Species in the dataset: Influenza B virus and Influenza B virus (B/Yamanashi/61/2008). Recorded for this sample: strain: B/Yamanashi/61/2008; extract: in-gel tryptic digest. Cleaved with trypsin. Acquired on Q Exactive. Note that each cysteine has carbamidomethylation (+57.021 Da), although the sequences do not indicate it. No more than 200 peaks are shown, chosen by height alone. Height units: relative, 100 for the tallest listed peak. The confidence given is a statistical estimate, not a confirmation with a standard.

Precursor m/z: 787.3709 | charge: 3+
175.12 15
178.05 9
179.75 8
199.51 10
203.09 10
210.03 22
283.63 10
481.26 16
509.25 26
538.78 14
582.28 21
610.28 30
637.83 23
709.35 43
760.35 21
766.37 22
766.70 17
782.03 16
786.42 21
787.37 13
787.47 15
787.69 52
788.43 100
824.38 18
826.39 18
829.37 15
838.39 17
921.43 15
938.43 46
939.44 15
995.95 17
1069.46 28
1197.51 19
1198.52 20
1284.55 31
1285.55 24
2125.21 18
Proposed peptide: SGLNHIM(ox)IGHSQMNDVCFQR, probability 0.90
Modified residues: oxidation on M7 | Chemical formula: C97H154N32O31S3 | Calculated mass: 2359.0620 Da | Cleavages seen: 9 of 19 | Protein's organism: Influenza B | Termini: one end was not made by the enzyme
Ions assigned:
- y1, 175.12
- b5, 509.25
- b10 2+, 538.78
- b11 2+, 582.28
- y4, 610.28
- y5, 709.35
- b14-NH3 2+, 760.35
- parent 3+, 787.37
- y6, 824.38
- b15 2+, 826.39
- y7, 938.43
- y8, 1069.46
- y9, 1197.51
- y9 13C, 1198.52
- y10, 1284.55
- y10 13C, 1285.55